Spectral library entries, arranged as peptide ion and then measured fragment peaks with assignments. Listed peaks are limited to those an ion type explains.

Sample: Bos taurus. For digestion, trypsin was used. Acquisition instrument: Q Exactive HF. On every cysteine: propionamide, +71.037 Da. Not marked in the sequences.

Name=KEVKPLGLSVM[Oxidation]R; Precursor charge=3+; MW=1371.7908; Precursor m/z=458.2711
mz[102.055] = 249 [immonium E]
mz[158.091] = 143 [y1-NH3]
mz[175.119] = 543 [y1]
mz[258.149] = 147 [b2]
mz[322.153] = 235 [y2]
mz[339.205] = 182 [b3-H2O]
mz[357.223] = 277 [y3-CH4SO]
mz[421.224] = 341 [y3]
mz[436.940] = 264 [precursor-CH4SO^3]
mz[444.257] = 999 [y4-CH4SO]
mz[452.595] = 338 [precursor-NH3^3]
mz[452.927] = 432 [precursor-NH3^3 M+1]
mz[476.798] = 181 [b9^2]
mz[485.306] = 195 [b4]
mz[508.256] = 530 [y4]
mz[508.799] = 212 [y9^2]
mz[613.845] = 247 [y11-H2O^2]
mz[614.362] = 871 [y6-CH4SO]
mz[621.340] = 218 [y5]
mz[678.356] = 678 [y6]
mz[824.504] = 568 [y8-CH4SO]
mz[888.510] = 591 [y8]
Probability: 99%

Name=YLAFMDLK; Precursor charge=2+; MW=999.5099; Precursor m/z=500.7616
mz[84.081] = 77 [immonium K-NH3]
mz[86.097] = 818 [immonium L/I]
mz[88.039] = 35 [immonium D]
mz[104.053] = 27 [immonium M]
mz[120.081] = 387 [immonium F]
mz[129.102] = 149 [y1-H2O]
mz[130.086] = 66 [y1-NH3]
mz[136.076] = 999 [immonium Y]
mz[147.113] = 137 [y1]
mz[157.134] = 42 [int LA-CO]
mz[185.128] = 57 [int LA]
mz[191.117] = 44 [int AF-CO]
mz[219.112] = 81 [int AF]
mz[242.186] = 35 [y2-H2O]
mz[249.159] = 601 [a2]
mz[260.196] = 163 [y2]
mz[277.154] = 175 [b2]
mz[348.190] = 60 [b3]
mz[375.222] = 79 [y3]
mz[394.142] = 41 [int FMD]
mz[465.178] = 114 [int AFMD]
mz[506.260] = 34 [y4]
mz[653.333] = 77 [y5]
mz[724.369] = 292 [y6]
mz[837.459] = 31 [y7]
Probability: 99%

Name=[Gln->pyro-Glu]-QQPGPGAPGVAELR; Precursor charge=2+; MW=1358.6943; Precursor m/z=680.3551
mz[155.081] = 133 [int PG]
mz[175.120] = 90 [y1]
mz[226.119] = 132 [int QP]
mz[283.140] = 75 [int QPG]
mz[288.202] = 98 [y2]
mz[309.155] = 234 [a3]
mz[380.192] = 444 [int QPGP]
mz[394.171] = 81 [b4]
mz[483.771] = 300 [y10^2]
mz[488.278] = 97 [y4]
mz[560.807] = 632 [y12^2]
mz[741.424] = 999 [y7]
mz[966.540] = 163 [y10]
mz[1023.550] = 88 [y11]
Probability: 99%

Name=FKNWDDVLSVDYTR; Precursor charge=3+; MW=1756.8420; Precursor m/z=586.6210
mz[136.075] = 440 [immonium Y]
mz[159.092] = 153 [immonium W]
mz[175.119] = 366 [y1]
mz[439.224] = 247 [y3]
mz[554.257] = 585 [y4]
mz[635.312] = 335 [y5-H2O]
mz[653.317] = 173 [y5]
mz[740.353] = 999 [y6]
mz[806.341] = 204 [b6]
mz[853.438] = 263 [y7]
mz[905.410] = 170 [b7]
Probability: 99%